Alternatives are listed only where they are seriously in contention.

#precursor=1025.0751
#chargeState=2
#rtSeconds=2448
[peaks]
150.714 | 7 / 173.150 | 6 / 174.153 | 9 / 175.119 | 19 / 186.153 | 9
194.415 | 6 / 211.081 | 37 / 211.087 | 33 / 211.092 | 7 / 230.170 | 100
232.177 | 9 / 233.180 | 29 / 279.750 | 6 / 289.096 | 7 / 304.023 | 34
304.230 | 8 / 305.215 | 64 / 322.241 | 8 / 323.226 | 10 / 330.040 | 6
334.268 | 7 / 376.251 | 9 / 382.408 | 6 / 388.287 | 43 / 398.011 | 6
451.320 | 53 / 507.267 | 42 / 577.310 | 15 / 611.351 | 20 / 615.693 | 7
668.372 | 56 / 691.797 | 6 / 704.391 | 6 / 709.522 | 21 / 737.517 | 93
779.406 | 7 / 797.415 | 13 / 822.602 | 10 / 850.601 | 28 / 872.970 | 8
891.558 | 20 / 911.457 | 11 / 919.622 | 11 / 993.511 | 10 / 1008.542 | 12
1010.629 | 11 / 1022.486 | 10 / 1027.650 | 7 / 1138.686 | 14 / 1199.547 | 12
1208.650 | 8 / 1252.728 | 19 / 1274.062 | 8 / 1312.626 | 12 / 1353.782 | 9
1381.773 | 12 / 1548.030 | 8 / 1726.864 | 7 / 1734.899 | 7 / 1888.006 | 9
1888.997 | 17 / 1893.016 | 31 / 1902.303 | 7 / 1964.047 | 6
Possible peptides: {"(tmtpro)-K(tmtpro)LC(cam)QNEGC(cam)K(tmtpro)": "99%"}
PTMs: a TMTpro tag on the N-terminus, a TMTpro tag on K1, carbamidomethylation on C3, carbamidomethylation on C8 and a TMTpro tag on K9; Calculated monoisotopic mass: 2048.1329 Da; Matched intensity: 41%; Protein: Microsomal triglyceride transfer protein large subunit (Mttp, D4A1W8); Neutral mass: 2048.136 Da
Identified fragments:
305.215	whole tag
451.320	y1+
611.351	y2+
668.372	y3+
709.522	a1+
737.517	b1+
779.406	y4-H2O+
797.415	y4+
822.602	a2+
850.601	b2+
911.457	y5+
1010.629	b3+
1022.486	y6-NH3+
1138.686	b4+
1199.547	y7+
1252.728	b5+
1312.626	y8+
1353.782	a6+
1381.773	b6+

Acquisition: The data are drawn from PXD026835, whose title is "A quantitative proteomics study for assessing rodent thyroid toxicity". Source organism: Rattus norvegicus. Sample conditions: strain: Wistar (RjHan:WI), male; material: liver; fraction: 1. Protease for the digest: trypsin. Instrument used: Q Exactive HF. Fragmentation used: HCD.